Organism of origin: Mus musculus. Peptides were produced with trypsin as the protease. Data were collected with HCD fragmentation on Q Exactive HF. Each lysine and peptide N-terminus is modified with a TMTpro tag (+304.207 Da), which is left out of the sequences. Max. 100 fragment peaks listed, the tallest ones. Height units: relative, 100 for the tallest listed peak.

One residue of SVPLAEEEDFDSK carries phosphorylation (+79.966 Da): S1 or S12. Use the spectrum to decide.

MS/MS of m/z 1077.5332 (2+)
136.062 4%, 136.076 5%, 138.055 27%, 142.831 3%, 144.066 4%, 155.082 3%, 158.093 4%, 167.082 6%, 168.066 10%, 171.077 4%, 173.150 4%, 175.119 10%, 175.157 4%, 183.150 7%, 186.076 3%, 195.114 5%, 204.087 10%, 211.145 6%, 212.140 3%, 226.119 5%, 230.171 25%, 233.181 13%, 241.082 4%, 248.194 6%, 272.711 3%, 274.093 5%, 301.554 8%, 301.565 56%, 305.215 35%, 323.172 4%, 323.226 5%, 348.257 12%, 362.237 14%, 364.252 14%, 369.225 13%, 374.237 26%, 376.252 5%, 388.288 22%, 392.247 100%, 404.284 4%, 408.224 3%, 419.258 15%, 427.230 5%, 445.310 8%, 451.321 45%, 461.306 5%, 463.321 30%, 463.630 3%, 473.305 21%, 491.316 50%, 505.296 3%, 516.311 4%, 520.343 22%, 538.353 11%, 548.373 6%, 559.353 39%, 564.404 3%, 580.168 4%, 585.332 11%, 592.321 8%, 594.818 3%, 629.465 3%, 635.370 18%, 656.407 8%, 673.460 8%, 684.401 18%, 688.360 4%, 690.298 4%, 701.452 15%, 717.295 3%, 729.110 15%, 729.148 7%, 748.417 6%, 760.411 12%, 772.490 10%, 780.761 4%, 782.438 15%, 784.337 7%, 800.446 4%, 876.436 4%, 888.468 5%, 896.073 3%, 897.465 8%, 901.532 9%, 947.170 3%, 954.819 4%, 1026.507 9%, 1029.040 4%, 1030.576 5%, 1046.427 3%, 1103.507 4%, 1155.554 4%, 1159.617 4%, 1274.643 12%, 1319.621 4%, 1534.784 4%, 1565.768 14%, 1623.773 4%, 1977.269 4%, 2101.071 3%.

Ion(s) b1+ at 392.247, b2+ at 491.316 and b4+ at 701.452: match for S12, no match for S1. The site is S12, and the peptide is written SVPLAEEEDFDS[+79.9663]K.

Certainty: firm, 99%
Peak identities:
305.22: whole tag
364.25: a1+
392.25: b1+
451.32: y1+
463.32: a2+
473.31: b2-H2O+
491.32: b2+
520.34: y2-H3PO4+
635.37: y3-H3PO4+
673.46: a4+
701.45: b4+
772.49: b5+
782.44: y4-H3PO4+
897.47: y5-H3PO4+
901.53: b6+
1026.51: y6-H3PO4+
1030.58: b7+
1155.55: y7-H3PO4+
1159.62: b8+
1274.64: b9+
1565.77: y11-H3PO4+